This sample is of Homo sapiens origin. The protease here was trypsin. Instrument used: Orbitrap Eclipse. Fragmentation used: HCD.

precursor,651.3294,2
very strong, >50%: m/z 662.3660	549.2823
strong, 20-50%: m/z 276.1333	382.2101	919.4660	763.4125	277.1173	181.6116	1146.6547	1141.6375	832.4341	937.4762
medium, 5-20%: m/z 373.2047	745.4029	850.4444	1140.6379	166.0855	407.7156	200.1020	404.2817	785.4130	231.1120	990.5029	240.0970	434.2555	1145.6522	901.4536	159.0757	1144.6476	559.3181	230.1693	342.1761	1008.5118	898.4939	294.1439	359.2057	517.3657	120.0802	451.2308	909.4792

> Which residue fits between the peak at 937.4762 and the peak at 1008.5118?
That is a gap of 71.0356, so it matches alanine (A) (residue mass 71.0371).

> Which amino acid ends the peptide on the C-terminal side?
F (phenylalanine).

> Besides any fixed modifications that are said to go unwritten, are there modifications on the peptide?
Yes, modified as follows: a TMTpro tag on the N-terminus.

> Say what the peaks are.
120.08 → imm(F)
159.08 → internal-SA
166.09 → y1
200.10 → internal-AQ
276.13 → y2-H2O
277.12 → y2-NH3
294.14 → y2
434.26 → b1
549.28 → b2
662.37 → b3
745.40 → b4-H2O
763.41 → b4
832.43 → b5-H2O
850.44 → b5
909.48 → a6
919.47 → b6-H2O
937.48 → b6
990.50 → b7-H2O
1008.51 → b7

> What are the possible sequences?
1. [TMTpro]-EDITSSAQF [secure]

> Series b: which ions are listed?
b1, b2, b3, b4, b5, b6 and b7.